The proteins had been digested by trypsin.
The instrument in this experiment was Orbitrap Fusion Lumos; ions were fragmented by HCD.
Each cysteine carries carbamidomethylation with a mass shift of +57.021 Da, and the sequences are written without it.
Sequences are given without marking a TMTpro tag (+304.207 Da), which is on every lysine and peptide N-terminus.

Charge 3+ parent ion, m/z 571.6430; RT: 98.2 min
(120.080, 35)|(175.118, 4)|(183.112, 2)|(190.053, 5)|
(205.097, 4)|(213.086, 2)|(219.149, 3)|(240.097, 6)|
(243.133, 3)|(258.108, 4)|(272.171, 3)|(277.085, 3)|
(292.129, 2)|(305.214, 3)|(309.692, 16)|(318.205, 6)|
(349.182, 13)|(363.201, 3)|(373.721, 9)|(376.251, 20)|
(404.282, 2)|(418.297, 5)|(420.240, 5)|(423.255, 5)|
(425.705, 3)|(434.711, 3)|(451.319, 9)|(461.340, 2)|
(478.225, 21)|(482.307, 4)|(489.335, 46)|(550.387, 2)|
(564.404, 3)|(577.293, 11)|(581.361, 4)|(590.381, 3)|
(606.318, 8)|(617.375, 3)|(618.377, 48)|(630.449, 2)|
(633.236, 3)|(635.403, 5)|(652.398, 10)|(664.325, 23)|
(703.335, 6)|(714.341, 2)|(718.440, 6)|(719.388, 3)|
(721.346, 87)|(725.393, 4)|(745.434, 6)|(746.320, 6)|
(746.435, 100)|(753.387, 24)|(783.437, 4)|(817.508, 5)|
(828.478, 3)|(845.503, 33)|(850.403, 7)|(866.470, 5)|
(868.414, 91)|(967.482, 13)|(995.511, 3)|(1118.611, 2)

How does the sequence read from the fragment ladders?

The precursor ion (m/z 571.6430, charge 3+) has a neutral mass of 1711.907 Da.

Starting from water plus a proton (19.018), the y series reads from the C-terminus:
y1 175.118: +156.100 = R
y3 349.182: +174.064 = a mass that would fit S + S
y4 478.225: +129.043 = E
y5 577.293: +99.068 = V
y6 664.325: +87.032 = S
y7 721.346: +57.021 = G
y8 868.414: +147.068 = F
y9 967.482: +99.068 = V
Remainder from the last y ion to MH+: 745.43 = an open gap

b ions, from the N-terminus, starting at a proton (1.007):
b1 376.251: +375.244 = A with the terminal +304.21
b2 489.335: +113.084 = L/I
b3 618.377: +129.042 = E
b4 746.435: +128.058 = Q
b5 845.503: +99.068 = V

What the steps support is ALEQVFGSVE{174.064}R; they leave the rest open. Each L may be isoleucine.

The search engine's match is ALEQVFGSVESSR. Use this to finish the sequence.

174.064 Da is SS, whose residues add up to 174.064.
Calculated mass 1711.907 Da; observed 1711.907 Da.

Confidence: 0.99
Peak identities: 746.44 (b4), 868.41 (y8), 721.35 (y7), 618.38 (b3), 489.34 (b2), 120.08 (imm(F)), 845.50 (b5), 664.33 (y6), 478.23 (y4), 376.25 (b1), 967.48 (y9), 349.18 (y3), 577.29 (y5), 850.40 (y8-H2O), 718.44 (a4), 703.34 (y7-H2O), 240.10 (EQ-H2O internal), 817.51 (a5), 258.11 (EQ internal), 175.12 (y1), 205.10 (FG internal), 305.21 (tag ion), 425.71 (y8-H2O^2+), 243.13 (LE internal), 590.38 (a3), 434.71 (y8^2+), 828.48 (b5-NH3), 461.34 (a2), 292.13 (FGS internal), 1118.61 (b8-H2O)